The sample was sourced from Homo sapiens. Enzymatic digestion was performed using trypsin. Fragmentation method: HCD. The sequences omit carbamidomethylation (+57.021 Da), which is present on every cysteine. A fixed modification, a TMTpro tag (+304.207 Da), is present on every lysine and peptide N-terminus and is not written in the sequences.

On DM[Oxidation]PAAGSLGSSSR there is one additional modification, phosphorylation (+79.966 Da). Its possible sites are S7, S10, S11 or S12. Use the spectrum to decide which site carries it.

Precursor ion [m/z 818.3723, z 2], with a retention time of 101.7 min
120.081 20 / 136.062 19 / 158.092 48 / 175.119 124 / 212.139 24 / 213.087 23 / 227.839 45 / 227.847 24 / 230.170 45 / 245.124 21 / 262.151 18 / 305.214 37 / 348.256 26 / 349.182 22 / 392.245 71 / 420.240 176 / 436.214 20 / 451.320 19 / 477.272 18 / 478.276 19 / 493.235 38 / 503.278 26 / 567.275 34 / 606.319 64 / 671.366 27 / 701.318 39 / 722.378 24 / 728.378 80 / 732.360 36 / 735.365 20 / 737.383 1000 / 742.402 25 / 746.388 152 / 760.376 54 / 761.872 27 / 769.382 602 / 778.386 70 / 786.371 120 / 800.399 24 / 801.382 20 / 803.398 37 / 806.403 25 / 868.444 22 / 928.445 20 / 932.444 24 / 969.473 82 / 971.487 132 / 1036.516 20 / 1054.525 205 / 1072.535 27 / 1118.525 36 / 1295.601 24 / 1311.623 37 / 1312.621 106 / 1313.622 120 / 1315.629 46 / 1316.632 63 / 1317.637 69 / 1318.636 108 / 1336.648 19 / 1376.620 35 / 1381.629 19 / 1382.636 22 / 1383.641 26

The modification is assigned to S7: DM[Oxidation]PAAGS[Phospho]LGSSSR. Fits S7, not S10: y4 at 436.214, y5 at 493.235 and y6 at 606.319. Supporting ion data: y3 at 349.182, y5 at 493.235 and y6 at 606.319. Fit: S7, not S11. The assignment to S7 agrees with y3 at 349.182, y5 at 493.235 and y6 at 606.319, while the assignment to S12 does not.

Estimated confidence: very strong
Annotated peaks:
- 175.119: y1 +R
- 262.151: y2 +S
- 349.182: y3 +S
- 436.214: y4 +S
- 493.235: y5 +G
- 606.319: y6 +L
- 420.240: b1 +D
- 567.275: b2 +M[Oxidation]
- 735.365: b4 +PA
- 806.403: b5 +A
- 158.092: y1-NH3
- 245.124: y2-NH3
- 732.360: y8-H3PO4
- 803.398: y9-H3PO4
- 971.487: y11-H3PO4
- 1118.525: y12-H3PO4
- 503.278: b2-CH4SO
- 671.366: b4-CH4SO
- 742.402: b5-CH4SO
- 932.444: b7-H3PO4
- 392.245: a1
- 769.382: p-H3PO4^2
- 786.371: p-CH4SO^2
- 305.214: cleaved tag